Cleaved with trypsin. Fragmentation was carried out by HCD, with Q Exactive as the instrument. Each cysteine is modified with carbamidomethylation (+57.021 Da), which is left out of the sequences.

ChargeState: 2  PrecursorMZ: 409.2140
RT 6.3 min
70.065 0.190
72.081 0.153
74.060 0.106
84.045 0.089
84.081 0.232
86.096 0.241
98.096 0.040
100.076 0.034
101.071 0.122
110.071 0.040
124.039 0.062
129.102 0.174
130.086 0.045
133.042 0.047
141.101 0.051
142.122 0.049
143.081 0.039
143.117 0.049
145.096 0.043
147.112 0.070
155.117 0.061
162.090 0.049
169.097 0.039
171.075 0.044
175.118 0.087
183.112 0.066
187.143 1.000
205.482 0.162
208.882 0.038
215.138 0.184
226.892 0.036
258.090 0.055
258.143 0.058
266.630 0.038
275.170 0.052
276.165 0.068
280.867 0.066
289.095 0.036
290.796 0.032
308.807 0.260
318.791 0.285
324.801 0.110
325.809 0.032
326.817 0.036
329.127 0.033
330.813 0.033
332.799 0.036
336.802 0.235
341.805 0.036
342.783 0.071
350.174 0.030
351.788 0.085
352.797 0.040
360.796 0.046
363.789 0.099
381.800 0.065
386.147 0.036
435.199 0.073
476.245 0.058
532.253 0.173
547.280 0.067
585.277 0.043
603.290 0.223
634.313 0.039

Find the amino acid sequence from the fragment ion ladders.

With m/z 409.2140 and charge 2+, the precursor has a neutral mass of 816.413 Da.

y ladder, starting at 19.018 for water plus a proton, read from the C-terminus:
y1 147.112: +128.094 = K
y2 275.170: +128.058 = Q
y3 435.199: +160.029 = C(+57.02)
y4 532.253: +97.054 = P
y5 603.290: +71.037 = A
From the last y ion to the whole peptide (MH+): 214.13 = a gap consistent with L/I + T

Putting the steps together: <gap 214.13>APCQK. This is not a full sequence.

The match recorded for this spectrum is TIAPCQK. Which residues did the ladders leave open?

TI accounts for the 214.13 gap (calc. 214.132).
The peptide's calculated mass is 816.416 Da.

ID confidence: 0.99
Marked peaks: 70.065 -> imm. P; 74.060 -> a1; 84.045 -> imm. Q-NH3; 84.081 -> imm. K-NH3; 86.096 -> imm. L/I; 101.071 -> imm. Q; 129.102 -> y1-H2O; 130.086 -> y1-NH3; 133.042 -> imm. C(cam); 147.112 -> y1; 187.143 -> a2; 215.138 -> b2; 258.143 -> y2-NH3; 266.630 -> y4++; 275.170 -> y2; 329.127 -> int APC; 350.174 -> y6-NH3++; 386.147 -> int PCQ; 435.199 -> y3; 532.253 -> y4; 603.290 -> y5